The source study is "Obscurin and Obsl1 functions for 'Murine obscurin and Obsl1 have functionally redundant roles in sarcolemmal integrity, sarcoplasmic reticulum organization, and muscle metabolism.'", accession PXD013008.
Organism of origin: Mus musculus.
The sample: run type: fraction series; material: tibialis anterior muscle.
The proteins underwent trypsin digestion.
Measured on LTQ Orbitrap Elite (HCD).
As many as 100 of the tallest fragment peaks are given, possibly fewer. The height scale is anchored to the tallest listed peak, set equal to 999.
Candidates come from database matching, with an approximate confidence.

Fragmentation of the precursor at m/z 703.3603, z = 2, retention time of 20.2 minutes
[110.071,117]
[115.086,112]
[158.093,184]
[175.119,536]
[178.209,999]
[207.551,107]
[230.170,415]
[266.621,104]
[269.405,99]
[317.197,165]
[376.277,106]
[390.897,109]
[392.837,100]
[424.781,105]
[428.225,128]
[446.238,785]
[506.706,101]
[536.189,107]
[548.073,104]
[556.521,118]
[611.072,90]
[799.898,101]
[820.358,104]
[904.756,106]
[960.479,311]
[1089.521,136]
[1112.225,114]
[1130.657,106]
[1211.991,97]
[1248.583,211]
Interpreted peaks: y1 +R (175.119), b1 +(+229.16)-S (317.197), b2 +E (446.238), b8 (960.479), b9 +E (1089.521), y1-NH3 (158.093), y4-H2O (428.225), tag ion (230.170)
Peptide matches:
- (+229.16)-SELSGAADEAAR (0.80)
Measured neutral mass: 1404.706 Da